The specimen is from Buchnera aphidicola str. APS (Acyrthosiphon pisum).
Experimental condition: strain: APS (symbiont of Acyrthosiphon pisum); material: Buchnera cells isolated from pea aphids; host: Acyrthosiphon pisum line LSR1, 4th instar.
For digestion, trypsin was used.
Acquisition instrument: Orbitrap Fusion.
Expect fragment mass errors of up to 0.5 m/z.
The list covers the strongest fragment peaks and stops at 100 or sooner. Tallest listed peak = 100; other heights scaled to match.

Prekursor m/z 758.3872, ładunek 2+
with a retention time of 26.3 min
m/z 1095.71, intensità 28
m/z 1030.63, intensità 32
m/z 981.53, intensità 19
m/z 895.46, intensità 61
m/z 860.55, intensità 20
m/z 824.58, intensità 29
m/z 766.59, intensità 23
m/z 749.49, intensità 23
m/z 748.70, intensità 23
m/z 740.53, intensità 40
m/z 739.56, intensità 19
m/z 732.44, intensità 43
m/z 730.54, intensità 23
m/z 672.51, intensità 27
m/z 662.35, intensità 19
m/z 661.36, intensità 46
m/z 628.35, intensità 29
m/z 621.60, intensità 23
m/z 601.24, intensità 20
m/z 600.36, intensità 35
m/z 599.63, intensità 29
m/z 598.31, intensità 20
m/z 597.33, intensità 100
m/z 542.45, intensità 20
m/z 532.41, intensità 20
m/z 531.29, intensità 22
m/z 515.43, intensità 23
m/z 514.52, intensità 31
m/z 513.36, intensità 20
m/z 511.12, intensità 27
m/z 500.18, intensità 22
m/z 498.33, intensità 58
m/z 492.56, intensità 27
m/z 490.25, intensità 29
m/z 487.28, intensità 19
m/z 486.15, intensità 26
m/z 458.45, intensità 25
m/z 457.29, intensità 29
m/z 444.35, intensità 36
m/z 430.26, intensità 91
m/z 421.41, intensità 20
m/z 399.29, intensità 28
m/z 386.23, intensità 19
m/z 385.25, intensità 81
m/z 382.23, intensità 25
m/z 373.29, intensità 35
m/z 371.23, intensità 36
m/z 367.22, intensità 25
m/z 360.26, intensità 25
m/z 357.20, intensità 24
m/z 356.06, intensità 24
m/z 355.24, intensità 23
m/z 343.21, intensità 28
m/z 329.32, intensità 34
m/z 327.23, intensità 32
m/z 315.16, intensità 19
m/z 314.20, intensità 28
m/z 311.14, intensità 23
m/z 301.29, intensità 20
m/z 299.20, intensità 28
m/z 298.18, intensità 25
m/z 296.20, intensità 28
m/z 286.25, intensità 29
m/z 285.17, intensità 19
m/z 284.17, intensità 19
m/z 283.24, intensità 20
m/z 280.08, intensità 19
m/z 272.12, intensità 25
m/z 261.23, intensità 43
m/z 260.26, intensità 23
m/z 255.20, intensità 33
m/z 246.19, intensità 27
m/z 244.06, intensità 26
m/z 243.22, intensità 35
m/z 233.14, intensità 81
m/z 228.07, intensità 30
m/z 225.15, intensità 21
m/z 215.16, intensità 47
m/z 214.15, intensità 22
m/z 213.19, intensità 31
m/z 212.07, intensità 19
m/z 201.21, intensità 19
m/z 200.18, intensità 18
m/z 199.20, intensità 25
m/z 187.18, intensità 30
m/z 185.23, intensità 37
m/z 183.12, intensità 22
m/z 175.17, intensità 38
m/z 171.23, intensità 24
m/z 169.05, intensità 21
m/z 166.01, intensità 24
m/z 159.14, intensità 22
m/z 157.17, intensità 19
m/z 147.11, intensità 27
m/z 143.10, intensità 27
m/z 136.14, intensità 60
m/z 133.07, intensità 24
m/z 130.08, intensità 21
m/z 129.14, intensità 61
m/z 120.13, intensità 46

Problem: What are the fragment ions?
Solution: 129.14 y1-18 | 147.11 y1 | 233.14 a2 | 243.22 b2-18 | 261.23 b2 | 371.23 y3 | 421.41 b3 | 490.25 b4-18 | 500.18 y4 | 597.33 y5 | 598.31 y5 isotope | 628.35 y11^2+ | 749.49 p-18^2+ | 824.58 y7 | 895.46 y8 | 1095.71 y10

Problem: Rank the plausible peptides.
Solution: FIC(+57.02)SIANIPEHSK (0.99)

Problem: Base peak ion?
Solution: At m/z 597.33: y5, corresponding to the last 5 residues (PEHSK), charge 1+.

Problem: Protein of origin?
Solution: Small ribosomal subunit protein uS13 (rpsM, P57569), residues 32 to 44.